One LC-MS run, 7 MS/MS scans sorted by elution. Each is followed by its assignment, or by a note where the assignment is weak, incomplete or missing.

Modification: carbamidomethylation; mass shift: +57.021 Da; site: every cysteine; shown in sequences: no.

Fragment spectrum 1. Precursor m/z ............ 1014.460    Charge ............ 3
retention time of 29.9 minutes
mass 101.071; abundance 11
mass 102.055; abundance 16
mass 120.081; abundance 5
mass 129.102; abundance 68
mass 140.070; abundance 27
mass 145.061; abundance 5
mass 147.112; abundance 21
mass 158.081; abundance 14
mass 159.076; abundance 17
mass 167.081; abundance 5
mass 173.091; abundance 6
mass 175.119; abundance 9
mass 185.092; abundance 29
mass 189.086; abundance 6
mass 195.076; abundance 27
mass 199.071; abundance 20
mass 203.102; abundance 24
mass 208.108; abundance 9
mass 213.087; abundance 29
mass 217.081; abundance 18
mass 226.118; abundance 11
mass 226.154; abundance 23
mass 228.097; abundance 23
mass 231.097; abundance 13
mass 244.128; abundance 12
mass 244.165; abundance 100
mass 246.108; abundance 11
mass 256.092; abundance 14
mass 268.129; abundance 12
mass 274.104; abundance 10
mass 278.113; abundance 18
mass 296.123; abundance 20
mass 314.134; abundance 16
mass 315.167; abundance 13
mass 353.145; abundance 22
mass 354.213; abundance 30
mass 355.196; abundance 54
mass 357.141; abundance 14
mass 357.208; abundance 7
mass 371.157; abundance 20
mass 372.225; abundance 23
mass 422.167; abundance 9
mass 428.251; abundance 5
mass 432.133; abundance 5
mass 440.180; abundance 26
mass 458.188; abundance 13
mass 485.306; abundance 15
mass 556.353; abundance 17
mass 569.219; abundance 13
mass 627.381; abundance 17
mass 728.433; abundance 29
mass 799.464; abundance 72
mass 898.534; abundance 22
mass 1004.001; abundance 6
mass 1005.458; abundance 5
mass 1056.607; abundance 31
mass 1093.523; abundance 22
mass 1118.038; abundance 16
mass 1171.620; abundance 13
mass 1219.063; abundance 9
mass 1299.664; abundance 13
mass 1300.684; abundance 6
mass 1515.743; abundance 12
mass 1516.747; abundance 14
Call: ETTGSESDGGDSSSTKSEGAN[Deamidated]GTVATAAIQPK, 0.90
Theoretical neutral mass: 3040.3593 Da
Matched intensity: 70%
From protein: SH3 domain-containing kinase-binding protein 1 (SH3KBP1, Q96B97)
Residues: 177-208
Fragment assignments: Q immonium 101.071 | a1 102.055 | y1-18 129.102 | GS internal 145.061 | y1 147.112 | TG internal 159.076 | AT internal 173.091 | ST internal 189.086 | SE-18 internal 199.071 | a2 203.102 | b2-18 213.087 | SE internal 217.081 | QP internal 226.118 | y2-18 226.154 | TGS-18 internal 228.097 | b2 231.097 | ATA internal 244.128 | y2 244.165 | TGS internal 246.108 | GSE-18 internal 256.092 | GSE internal 274.104 | b3-18 314.134 | ATAA internal 315.167 | y3-18 354.213 | y3-17 355.196 | b4-18 371.157 | y3 372.225 | b5-18 458.188 | y4 485.306 | y6 627.381 | y7 728.433 | y8 799.464 | y9 898.534 | y11 1056.607 | y24^2+ 1118.038 | y12 1171.620 | y26^2+ 1219.063

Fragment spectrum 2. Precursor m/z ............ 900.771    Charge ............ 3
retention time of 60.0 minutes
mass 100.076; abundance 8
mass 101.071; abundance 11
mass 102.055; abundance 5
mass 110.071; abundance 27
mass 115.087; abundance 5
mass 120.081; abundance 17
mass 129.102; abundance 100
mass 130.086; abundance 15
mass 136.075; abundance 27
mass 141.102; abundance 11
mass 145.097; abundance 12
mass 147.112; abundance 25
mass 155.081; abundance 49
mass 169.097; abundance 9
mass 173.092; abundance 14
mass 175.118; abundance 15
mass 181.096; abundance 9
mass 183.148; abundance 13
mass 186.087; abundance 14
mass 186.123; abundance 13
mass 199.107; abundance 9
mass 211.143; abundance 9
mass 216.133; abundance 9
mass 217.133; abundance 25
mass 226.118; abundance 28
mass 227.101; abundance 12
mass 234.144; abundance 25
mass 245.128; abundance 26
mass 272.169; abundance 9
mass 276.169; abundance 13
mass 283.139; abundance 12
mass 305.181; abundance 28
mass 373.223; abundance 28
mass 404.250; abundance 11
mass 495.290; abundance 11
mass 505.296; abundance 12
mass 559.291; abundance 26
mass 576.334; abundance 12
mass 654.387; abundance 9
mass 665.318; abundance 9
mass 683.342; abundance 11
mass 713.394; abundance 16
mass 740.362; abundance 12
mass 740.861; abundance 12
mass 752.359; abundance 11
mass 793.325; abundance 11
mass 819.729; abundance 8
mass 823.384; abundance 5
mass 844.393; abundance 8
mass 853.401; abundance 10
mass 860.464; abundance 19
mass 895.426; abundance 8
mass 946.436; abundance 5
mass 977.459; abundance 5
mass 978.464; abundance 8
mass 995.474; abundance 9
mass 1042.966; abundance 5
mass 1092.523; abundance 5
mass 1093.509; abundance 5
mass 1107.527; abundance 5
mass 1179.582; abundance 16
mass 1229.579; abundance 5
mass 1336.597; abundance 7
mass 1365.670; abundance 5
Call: ATAPFKYESPEN[Deamidated]GKSTMFHATVASK, 0.99
Theoretical neutral mass: 2699.2901 Da
Matched intensity: 77%
From protein: Myeloid cell nuclear differentiation antigen (MNDA, P41218)
Residues: 219-243
Fragment assignments: E immonium 102.055 | H immonium 110.071 | F immonium 120.081 | y1-18 129.102 | y1-17 130.086 | Y immonium 136.075 | AP-28 internal 141.102 | a2 145.097 | y1 147.112 | b2-18 155.081 | AP internal 169.097 | b2 173.092 | GK internal 186.123 | PE-28 internal 199.107 | a3 216.133 | PF-28 internal 217.133 | b3-18 226.118 | PE internal 227.101 | y2 234.144 | PF internal 245.128 | FK internal 276.169 | y3 305.181 | PFK internal 373.223 | y4 404.250 | y5 505.296 | y6 576.334 | y7 713.394 | y14^2+ 740.362 | y14^2+ isotope 740.861 | b14-18^2+ 752.359 | y22^3+ 819.729 | y16-18^2+ 844.393 | y16^2+ 853.401 | y8 860.464 | b9-18 977.459 | b9-17 978.464 | b9 995.474 | y19^2+ 1042.966 | b10 1092.523 | y11 1179.582 | b12 1336.597

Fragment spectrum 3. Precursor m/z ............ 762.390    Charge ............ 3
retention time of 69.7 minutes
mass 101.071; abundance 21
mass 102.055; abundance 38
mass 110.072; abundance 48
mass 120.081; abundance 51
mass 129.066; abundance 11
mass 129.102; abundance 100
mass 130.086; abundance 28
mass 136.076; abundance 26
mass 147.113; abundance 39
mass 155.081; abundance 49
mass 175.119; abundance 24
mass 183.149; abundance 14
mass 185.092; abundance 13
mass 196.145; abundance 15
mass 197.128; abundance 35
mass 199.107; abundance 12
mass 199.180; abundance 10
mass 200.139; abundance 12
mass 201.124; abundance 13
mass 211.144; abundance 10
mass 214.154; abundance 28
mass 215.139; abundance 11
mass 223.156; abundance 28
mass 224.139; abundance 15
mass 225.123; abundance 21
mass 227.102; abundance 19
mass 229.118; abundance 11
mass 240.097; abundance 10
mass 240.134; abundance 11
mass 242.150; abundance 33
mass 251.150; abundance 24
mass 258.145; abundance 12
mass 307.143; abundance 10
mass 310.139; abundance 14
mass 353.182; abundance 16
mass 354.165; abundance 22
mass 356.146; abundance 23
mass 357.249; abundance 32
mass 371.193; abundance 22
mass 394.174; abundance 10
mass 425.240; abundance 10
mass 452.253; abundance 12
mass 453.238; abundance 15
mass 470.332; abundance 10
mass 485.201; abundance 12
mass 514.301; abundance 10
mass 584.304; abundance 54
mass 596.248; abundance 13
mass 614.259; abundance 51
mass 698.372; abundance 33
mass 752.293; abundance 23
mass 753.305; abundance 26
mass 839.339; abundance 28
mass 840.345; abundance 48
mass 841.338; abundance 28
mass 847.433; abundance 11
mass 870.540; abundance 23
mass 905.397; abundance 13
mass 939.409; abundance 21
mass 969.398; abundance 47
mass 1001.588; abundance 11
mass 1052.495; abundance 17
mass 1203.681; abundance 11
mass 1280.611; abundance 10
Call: HIM[Oxidation]SEPEEITTMSGQKLPLK, 0.99
Theoretical neutral mass: 2284.1443 Da
Matched intensity: 39%
From protein: Cleavage and polyadenylation specificity factor subunit 3 (CPSF3, Q9UKF6)
Residues: 366-385
Fragment assignments: Q immonium 101.071 | E immonium 102.055 | H immonium 110.072 | y1-18 129.102 | y1-17 130.086 | y1 147.113 | a2 223.156 | b2 251.150 | EPE internal 356.146 | y3 357.249 | y4 470.332 | b8^2+ 485.201 | b5-18 596.248 | b5 614.259 | y8 870.540 | b8-64 905.397 | b8 969.398 | y9 1001.588 | y11 1203.681

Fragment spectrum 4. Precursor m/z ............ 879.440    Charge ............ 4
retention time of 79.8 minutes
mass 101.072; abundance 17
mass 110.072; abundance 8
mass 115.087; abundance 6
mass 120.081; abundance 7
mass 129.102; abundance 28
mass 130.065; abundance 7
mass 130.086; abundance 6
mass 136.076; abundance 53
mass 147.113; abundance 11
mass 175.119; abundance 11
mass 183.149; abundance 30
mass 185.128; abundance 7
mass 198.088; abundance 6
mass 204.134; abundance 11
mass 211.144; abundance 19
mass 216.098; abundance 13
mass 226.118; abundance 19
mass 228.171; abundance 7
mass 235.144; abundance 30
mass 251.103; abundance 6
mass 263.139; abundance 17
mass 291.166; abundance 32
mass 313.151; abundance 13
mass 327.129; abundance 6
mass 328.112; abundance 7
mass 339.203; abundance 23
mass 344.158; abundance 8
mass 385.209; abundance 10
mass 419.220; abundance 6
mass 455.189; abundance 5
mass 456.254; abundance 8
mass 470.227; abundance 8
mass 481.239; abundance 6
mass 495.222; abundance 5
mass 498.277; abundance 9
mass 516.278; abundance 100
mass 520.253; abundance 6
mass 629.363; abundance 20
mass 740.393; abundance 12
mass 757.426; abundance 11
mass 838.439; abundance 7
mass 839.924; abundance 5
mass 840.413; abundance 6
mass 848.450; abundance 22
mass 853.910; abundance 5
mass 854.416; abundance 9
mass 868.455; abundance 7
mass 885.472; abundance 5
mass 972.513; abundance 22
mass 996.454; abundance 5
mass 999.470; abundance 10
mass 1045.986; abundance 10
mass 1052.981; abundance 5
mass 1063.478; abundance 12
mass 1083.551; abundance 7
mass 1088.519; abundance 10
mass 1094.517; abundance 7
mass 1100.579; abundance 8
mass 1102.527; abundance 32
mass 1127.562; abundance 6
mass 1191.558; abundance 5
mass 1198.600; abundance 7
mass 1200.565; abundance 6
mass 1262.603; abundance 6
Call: VYYSYSQISHKHNVPDDGLPLQSQQLPQSGK at M+1, 0.90
Theoretical neutral mass: 3512.7324 Da
Matched intensity: 75%
From protein: Tuftelin-interacting protein 11 (TFIP11, Q9UBB9)
Residues: 278-308
Fragment assignments: Q immonium 101.072 | H immonium 110.072 | y1-18 129.102 | y1-17 130.086 | Y immonium 136.076 | y1 147.113 | LP-28 internal 183.149 | SQ-18 internal 198.088 | y2 204.134 | LP internal 211.144 | SQ internal 216.098 | PQ internal 226.118 | a2 235.144 | YS internal 251.103 | b2 263.139 | y3 291.166 | PQS internal 313.151 | PDD internal 328.112 | PLQ internal 339.203 | QSQ internal 344.158 | y4 419.220 | b4-18 495.222 | y5 516.278 | y6 629.363 | y7-17 740.393 | y7 757.426 | b14^2+ 853.910 | b14^2+ isotope 854.416 | y8-17 868.455 | y8 885.472 | y9 972.513 | b18^2+ 1045.986 | y10-17 1083.551 | y10 1100.579 | b19^2+ 1102.527 | b21-18^2+ 1198.600 | b22-18^2+ 1262.603

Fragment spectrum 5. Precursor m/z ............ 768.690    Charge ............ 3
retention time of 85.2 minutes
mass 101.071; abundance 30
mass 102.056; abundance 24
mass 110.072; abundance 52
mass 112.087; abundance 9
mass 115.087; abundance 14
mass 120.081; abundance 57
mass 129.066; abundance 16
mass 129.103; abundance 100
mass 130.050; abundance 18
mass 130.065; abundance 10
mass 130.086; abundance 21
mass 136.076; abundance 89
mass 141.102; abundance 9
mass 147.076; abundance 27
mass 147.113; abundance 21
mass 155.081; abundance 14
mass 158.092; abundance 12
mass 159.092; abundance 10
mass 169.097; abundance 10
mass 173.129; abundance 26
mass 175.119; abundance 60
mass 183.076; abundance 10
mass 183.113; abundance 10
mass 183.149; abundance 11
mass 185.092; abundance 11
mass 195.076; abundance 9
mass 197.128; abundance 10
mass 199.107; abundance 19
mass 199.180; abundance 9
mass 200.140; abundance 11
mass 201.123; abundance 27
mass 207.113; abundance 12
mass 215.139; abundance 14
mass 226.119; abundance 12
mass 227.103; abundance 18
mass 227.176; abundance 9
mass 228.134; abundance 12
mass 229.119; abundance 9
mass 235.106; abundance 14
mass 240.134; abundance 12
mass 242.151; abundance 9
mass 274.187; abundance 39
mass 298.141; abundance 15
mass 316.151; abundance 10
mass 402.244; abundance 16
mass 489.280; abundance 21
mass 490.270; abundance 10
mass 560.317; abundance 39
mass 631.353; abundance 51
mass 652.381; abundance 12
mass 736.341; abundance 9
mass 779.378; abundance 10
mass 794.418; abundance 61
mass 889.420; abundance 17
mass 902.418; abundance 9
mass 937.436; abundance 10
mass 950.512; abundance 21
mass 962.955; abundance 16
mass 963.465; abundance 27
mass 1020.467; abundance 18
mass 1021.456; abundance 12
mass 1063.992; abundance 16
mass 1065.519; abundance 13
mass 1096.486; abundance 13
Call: ISDFGM[Oxidation]SREEADGVYAASGGLR, 0.90
Theoretical neutral mass: 2303.0488 Da
Matched intensity: 42%
From protein: Tyrosine-protein kinase Fes/Fps (FES, P07332)
Residues: 699-720
Fragment assignments: E immonium 102.056 | R-17 immonium 112.087 | F immonium 120.081 | Y immonium 136.076 | y1-17 158.092 | a2 173.129 | y1 175.119 | b2-18 183.113 | b2 201.123 | GGL internal 228.134 | b3-18 298.141 | b3 316.151 | y4 402.244 | y5 489.280 | y6 560.317 | y7 631.353 | y8 794.418 | y10 950.512

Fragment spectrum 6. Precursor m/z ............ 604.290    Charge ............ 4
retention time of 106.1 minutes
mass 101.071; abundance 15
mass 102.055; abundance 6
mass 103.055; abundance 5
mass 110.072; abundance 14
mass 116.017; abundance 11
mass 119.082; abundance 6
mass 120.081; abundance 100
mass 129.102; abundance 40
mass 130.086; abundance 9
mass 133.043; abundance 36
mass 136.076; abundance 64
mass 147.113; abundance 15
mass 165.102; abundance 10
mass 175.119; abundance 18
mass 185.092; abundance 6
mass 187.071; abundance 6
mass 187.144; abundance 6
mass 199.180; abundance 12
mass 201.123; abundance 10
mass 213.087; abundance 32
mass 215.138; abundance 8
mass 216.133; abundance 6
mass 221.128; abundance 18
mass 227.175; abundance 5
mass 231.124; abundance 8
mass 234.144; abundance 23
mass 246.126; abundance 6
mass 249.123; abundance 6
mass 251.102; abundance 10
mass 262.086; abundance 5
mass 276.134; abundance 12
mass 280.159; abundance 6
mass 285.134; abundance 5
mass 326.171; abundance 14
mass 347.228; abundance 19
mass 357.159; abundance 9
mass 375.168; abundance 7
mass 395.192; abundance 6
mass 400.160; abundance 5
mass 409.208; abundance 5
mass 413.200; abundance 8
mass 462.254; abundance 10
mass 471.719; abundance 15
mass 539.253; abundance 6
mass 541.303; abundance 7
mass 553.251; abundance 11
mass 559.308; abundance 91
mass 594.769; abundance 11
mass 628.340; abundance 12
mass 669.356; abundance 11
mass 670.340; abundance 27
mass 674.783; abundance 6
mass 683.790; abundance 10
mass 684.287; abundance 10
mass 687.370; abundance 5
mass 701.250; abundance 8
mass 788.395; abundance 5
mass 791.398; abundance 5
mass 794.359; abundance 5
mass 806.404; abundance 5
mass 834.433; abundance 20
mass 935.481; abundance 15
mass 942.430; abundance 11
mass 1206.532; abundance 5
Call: IKHFDGEDYTCITFQPDLSK, 0.99
Theoretical neutral mass: 2413.1260 Da
Matched intensity: 84%
From protein: DNA topoisomerase 2-beta (TOP2B, Q02880)
Residues: 227-246
Fragment assignments: Q immonium 101.071 | E immonium 102.055 | H immonium 110.072 | F immonium 120.081 | y1-18 129.102 | y1-17 130.086 | C(cam) immonium 133.043 | Y immonium 136.076 | y1 147.113 | PD-28 internal 185.092 | GE internal 187.071 | IT-28 internal 187.144 | LS internal 201.123 | PD internal 213.087 | IT internal 215.138 | y2-18 216.133 | TF-28 internal 221.128 | y2 234.144 | TF internal 249.123 | TC internal 262.086 | FQ internal 276.134 | y5^2+ 280.159 | HF internal 285.134 | PDL internal 326.171 | y3 347.228 | TCI-18 internal 357.159 | TCI internal 375.168 | HFD internal 400.160 | y7-17^2+ 409.208 | PDLS internal 413.200 | y4 462.254 | b8^2+ 471.719 | b9^2+ 553.251 | y5 559.308 | b10-18^2+ 594.769 | y6-18 669.356 | y6-17 670.340 | b11-18^2+ 674.783 | b11^2+ 683.790 | b11^2+ isotope 684.287 | y6 687.370 | y7 834.433 | y8 935.481 | b8 942.430 | b10 1206.532

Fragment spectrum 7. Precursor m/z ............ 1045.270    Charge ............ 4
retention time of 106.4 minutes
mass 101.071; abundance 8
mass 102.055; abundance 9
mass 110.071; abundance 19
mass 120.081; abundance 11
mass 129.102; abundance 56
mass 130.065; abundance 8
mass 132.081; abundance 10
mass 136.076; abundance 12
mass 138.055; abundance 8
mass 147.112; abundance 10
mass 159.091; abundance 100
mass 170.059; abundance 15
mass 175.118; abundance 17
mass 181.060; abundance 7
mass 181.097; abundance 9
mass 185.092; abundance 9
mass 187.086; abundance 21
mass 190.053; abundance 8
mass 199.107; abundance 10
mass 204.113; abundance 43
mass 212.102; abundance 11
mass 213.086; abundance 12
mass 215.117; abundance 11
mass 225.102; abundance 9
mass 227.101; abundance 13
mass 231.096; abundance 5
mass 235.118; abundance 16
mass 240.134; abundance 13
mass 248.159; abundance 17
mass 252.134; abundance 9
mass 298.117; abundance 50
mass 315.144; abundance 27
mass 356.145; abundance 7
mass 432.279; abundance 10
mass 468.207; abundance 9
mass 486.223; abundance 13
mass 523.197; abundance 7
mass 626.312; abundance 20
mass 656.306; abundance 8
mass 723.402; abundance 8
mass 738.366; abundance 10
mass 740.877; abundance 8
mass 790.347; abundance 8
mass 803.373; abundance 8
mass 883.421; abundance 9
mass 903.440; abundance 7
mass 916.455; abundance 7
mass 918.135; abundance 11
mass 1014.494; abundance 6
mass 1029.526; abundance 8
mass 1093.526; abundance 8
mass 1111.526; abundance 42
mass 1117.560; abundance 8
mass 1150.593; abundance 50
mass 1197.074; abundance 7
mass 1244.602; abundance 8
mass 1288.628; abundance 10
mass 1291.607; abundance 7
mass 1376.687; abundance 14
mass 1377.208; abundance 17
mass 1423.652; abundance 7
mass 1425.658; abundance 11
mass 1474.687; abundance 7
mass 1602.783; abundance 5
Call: WQPTASEPVKDADPHFHHFLLSQTEKPAVCYQAITK at M+1, 0.55
Fragment assignments: Q immonium 101.071 | E immonium 102.055 | H immonium 110.071 | F immonium 120.081 | y1-18 129.102 | Y immonium 136.076 | y1 147.112 | W immonium 159.091 | y2 248.159 | b2-17 298.117 | b2 315.144 | y4 432.279 | CYQA internal 523.197 | PVKDAD internal 626.312 | PHFHH internal 656.306 | y6 723.402 | PHFHHF internal 803.373 | y7 883.421 | y23^3+ 918.135 | y10 1150.593 | y23^2+ 1376.687 | b13 1425.658

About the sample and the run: Derived from Homo sapiens. Recorded for this sample: material: peripheral blood mononuclear cells; treatment: untreated control; extract: nuclear proteins; method: Q Exactive LC-MS/MS. Enzyme: trypsin. Peptides were fragmented with HCD.